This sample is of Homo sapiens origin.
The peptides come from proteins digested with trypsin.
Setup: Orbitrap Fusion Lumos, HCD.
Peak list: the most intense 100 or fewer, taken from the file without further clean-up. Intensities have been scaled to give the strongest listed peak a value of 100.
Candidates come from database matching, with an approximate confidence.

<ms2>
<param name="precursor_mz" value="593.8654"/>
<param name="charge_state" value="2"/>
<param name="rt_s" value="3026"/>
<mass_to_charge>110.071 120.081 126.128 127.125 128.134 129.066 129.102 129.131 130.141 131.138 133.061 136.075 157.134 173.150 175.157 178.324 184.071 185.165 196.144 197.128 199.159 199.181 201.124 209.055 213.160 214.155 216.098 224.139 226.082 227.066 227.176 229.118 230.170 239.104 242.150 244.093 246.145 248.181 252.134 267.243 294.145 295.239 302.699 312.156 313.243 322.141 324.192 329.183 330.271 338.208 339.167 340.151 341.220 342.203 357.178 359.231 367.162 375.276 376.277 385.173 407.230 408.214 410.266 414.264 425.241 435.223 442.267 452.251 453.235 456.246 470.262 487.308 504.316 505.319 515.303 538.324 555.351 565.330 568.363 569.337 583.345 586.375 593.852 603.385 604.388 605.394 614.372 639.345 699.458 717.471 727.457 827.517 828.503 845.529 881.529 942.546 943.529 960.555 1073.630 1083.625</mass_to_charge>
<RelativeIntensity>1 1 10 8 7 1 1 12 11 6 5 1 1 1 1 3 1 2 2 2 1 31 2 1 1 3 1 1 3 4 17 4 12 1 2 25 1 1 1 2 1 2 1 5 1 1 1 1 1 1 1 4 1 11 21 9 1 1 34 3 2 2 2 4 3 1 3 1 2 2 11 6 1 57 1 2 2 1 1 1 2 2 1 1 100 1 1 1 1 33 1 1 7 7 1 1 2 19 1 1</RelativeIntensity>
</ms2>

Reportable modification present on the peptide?
Yes, it has a TMT 6/10/11-plex tag on K8.

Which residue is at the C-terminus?
Lysine (K)

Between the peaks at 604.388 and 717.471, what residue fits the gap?
The gap equals 113.083 and corresponds to leucine or isoleucine (L/I), which has a residue mass of 113.084.

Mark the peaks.
y1 376.277
y2 505.319
y3 604.388
y4 717.471
y5 845.529
y6 960.555
b2 227.176
b3 342.203
b4 470.262
b5 583.345
y2-H2O 487.308
y3-H2O 586.375
y4-H2O 699.458
y5-H2O 827.517
y5-NH3 828.503
y5-H2O++ 414.264
y6-H2O 942.546
y6-NH3 943.529
b3-H2O 324.192
b4-H2O 452.251
b4-NH3 453.235
b5-H2O 565.330
a2 199.181
a4 442.267
a5 555.351
int(IV-CO) 185.165
int(LD-CO) 201.124
int(IV) 213.160
int(QI-CO) 214.155
int(DQ-CO) 216.098
int(LD) 229.118
int(QI) 242.150
int(DQ) 244.093
int(QIV) 341.220
int(LDQ) 357.178
int(DQIV) 456.246
cleaved tag 230.170
tag reporter 126.128
tag reporter 127.125
tag reporter 128.134
tag reporter 129.131
tag reporter 130.141
tag reporter 131.138
y3 isotope 605.394

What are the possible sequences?
  LLDQIVEK[+229.1629] (0.99)

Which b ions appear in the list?
b2, b3, b4 and b5.

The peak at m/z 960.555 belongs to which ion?
Peak at m/z 960.555, assigned y6: the last 6 residues (DQIVEK), charge 1+.

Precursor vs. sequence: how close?
m/z calculated: 593.8659. Resulting error: -0.8 ppm.